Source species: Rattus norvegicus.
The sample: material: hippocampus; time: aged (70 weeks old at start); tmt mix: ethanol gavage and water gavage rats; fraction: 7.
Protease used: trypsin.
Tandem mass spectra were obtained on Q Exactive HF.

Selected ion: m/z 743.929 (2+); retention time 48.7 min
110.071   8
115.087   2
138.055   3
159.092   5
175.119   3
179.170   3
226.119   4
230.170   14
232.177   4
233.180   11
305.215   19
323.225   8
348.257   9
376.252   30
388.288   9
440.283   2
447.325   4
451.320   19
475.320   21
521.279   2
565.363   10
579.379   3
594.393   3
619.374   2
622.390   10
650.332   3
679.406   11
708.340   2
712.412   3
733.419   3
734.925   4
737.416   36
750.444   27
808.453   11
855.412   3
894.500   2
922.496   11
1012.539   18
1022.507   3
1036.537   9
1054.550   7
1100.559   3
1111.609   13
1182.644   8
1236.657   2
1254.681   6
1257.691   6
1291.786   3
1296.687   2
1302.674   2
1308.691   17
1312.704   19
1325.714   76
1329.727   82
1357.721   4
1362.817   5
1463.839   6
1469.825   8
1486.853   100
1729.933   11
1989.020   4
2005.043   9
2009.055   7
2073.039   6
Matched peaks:
- 305.22: whole tag
- 348.26: a1
- 376.25: b1
- 447.33: a2
- 451.32: y1
- 475.32: b2
- 565.36: y2
- 594.39: a3
- 622.39: b3
- 679.41: y3
- 733.42: y4-17
- 734.93: precursor-18^2
- 737.42: b4
- 750.44: y4
- 808.45: b5
- 894.50: a6
- 922.50: b6
- 1012.54: y6
- 1036.54: b7
- 1111.61: y7
- 1486.85: precursor
Possible peptides:
1. (tmtpro)-AVFDANNK(tmtpro) | 0.99
Share of listed intensity explained: 49% | Bonds covered: 7 of 7 | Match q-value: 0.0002 | From protein: Active breakpoint cluster region-related protein (Abr, A0A0G2JTR4) | Organism: Rattus norvegicus | Neutral mass: 1485.843 Da | Stretches of unproven order: none